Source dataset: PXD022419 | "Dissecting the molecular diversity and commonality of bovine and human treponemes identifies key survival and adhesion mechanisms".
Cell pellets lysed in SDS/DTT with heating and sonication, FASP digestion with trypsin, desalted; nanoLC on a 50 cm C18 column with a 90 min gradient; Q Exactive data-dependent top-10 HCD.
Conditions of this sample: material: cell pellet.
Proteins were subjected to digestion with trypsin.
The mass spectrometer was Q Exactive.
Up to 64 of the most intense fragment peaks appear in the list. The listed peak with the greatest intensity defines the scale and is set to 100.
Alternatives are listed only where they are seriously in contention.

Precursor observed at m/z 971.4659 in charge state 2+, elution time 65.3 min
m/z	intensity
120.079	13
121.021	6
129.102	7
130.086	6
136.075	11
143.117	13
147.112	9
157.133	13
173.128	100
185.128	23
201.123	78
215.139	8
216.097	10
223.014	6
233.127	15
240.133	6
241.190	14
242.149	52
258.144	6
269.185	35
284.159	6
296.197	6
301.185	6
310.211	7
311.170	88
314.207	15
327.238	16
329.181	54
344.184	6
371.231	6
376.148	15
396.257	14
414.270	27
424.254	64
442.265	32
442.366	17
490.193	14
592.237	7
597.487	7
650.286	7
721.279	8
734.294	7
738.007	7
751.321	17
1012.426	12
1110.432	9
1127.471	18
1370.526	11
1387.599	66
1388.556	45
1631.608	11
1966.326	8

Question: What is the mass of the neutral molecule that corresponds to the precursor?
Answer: It is 1940.917 Da, since (m/z − 1.00728) × 2 gives that value.

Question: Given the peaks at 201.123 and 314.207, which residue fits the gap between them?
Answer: The gap amounts to 113.084; the matching residue is leucine or isoleucine (L/I) at residue mass 113.084.

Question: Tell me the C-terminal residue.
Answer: K (lysine).

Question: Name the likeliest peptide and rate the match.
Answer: SIIAGIPYDNFTEENMK
Estimated probability: 0.99

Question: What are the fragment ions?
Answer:
* 173.128 = a2
* 201.123 = b2
* 1387.599 = y11
* 424.254 = b5-H2O
* 242.149 = internal IAG
* 442.265 = b5
* 414.270 = a5
* 185.128 = internal IA
* 1127.471 = y9
* 751.321 = y6
* 314.207 = b3
* 376.148 = internal PYD
* 490.193 = internal PYDN
* 157.133 = internal IA-CO
* 120.079 = Imm-F
* 1012.426 = y8
* 136.075 = Imm-Y
* 1110.432 = y9-NH3
* 147.112 = y1
* 129.102 = y1-H2O
* 650.286 = y5
* 734.294 = y6-NH3
* 130.086 = y1-NH3
* 296.197 = b3-H2O